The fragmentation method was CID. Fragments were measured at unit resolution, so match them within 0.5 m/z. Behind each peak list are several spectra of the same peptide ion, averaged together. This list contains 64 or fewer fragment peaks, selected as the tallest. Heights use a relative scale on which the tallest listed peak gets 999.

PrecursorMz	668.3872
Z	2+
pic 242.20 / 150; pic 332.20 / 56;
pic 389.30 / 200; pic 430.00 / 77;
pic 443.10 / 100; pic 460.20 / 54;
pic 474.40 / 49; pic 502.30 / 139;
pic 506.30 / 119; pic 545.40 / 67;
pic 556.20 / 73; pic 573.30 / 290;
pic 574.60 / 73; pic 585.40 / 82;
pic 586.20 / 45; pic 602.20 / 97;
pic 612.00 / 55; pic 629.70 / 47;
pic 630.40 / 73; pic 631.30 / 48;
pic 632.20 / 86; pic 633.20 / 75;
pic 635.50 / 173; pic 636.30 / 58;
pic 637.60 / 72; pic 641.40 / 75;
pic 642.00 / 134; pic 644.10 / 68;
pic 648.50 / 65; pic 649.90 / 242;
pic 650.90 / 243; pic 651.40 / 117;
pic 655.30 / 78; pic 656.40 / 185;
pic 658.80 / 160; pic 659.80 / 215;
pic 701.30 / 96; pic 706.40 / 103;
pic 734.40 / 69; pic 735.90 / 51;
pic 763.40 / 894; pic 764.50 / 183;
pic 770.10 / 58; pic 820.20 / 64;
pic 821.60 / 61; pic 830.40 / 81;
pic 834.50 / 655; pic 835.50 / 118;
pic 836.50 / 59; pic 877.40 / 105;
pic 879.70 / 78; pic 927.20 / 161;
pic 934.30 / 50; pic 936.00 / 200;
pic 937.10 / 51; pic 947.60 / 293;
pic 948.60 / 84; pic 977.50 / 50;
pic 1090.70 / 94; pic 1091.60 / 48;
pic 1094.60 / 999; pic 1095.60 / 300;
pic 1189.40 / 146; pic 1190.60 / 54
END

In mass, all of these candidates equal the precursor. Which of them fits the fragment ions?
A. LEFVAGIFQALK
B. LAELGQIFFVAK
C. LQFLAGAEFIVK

LQFLAGAEFIVK, option C. Matched b and y fragment ions: 3 for A, 2 for B and 19 for C.

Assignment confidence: 99%
Fragment ions: 506.30 [y(4)+], 635.50 [y(5)+], 706.40 [y(6)+], 763.40 [y(7)+], 834.50 [y(8)+], 947.60 [y(9)+], 1094.60 [y(10)+], 612.00 [y(11)++], 242.20 [b(2)+], 389.30 [b(3)+], 502.30 [b(4)+], 573.30 [b(5)+], 630.40 [b(6)+], 701.30 [b(7)+], 830.40 [b(8)+], 977.50 [b(9)+], 1090.70 [b(10)+], 556.20 [b(5)-NH3+], 545.40 [a(5)+], 764.50 [y(7)+ isotope], 835.50 [y(8)+ isotope], 948.60 [y(9)+ isotope], 1091.60 [b(10)+ isotope], 1095.60 [y(10)+ isotope]